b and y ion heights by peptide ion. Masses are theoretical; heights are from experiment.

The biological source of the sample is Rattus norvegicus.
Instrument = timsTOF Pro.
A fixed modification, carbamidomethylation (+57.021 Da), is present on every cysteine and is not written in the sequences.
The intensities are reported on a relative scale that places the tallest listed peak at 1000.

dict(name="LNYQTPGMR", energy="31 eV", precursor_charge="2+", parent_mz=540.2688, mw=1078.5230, mz_array=[460.234,966.446,561.281,391.198,852.403,689.340], intensity_array=[1000,611,281,252,223,151], ion=["y4","y8","y5","b3","y7","y6"])

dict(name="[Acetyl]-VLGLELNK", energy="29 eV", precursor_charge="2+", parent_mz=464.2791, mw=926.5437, mz_array=[374.240,312.192,261.156,673.388,616.366,667.403,503.282,554.318,786.472,425.276], intensity_array=[1000,772,728,646,525,374,329,240,209,139], ion=["y3","b3","y2","y6","y5","b6","y4","b5","y7","b4"])

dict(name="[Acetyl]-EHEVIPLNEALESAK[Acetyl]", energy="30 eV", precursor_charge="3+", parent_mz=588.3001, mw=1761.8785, mz_array=[552.272,903.442,557.293,430.729,860.451,789.399,452.225,660.356,1103.537], intensity_array=[1000,790,773,765,731,723,529,420,260], ion=["b9²⁺","y8","y10²⁺","b7²⁺","b7","y7","y8²⁺","y6","b9"])

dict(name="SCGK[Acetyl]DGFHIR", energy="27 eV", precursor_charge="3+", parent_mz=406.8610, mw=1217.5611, mz_array=[425.262,315.180,288.203,486.257,744.379,629.352,248.070,286.669,457.746,914.484,971.506,566.272,572.330], intensity_array=[1000,538,477,472,472,437,407,392,372,362,362,322,241], ion=["y3","y5²⁺","y2","y8²⁺","y6","y5","b2","y4²⁺","y7²⁺","y7","y8","y9²⁺","y4"])

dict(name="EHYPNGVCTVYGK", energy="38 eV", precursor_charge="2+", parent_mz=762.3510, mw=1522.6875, mz_array=[430.172,267.109,797.358,698.289,1094.530,641.268,997.477,1058.436,367.198,727.344,883.434,567.314,1257.593,826.413,1320.568], intensity_array=[1000,748,652,556,519,511,481,444,422,326,289,281,200,163,81], ion=["b3","b2","b7","b6","y10","b5","y9","b9","y3","y6","y8","y5","y11","y7","b11"])

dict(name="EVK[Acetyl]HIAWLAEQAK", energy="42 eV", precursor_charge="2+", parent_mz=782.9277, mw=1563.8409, mz_array=[845.452,720.404,399.224,536.283,1219.647,346.208,475.251,546.288,659.372,1090.604,916.489,906.483,649.367,1019.567,1166.632,1029.573,1347.706,1418.743], intensity_array=[1000,980,869,727,717,707,707,667,667,616,606,586,576,545,545,465,333,101], ion=["y7","b6","b3","b4","b10","y3","y4","y5","y6","b9","y8","b7","b5","b8","y10","y9","b11","b12"])

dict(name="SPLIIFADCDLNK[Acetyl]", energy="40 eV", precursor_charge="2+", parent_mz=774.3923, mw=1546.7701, mz_array=[411.260,303.166,298.176,524.344,671.413,742.450,1132.534,877.372,1359.661,531.277,416.250,691.308,857.477,1137.525,1017.507,806.335,1024.440,1245.618], intensity_array=[1000,932,745,505,414,302,294,268,234,227,224,216,214,180,172,161,133,73], ion=["b4","y2","b3","b5","b6","b7","b10","y7","b12","y4","y3","y5","b8","y9","b9","y6","y8","b11"])

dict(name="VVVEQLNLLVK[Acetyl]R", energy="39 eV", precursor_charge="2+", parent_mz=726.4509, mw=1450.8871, mz_array=[668.398,784.504,557.377,670.461,444.293,199.144,555.314,345.224,427.255,897.588,1253.758,298.213,1154.689,1008.609,1025.647,782.441,895.525], intensity_array=[1000,889,880,803,744,727,615,573,573,530,504,496,487,359,248,162,85], ion=["b6","y6","y4","y5","y3","b2","b5","y2","b4","y7","y10","b3","y9","b9","y8","b7","b8"])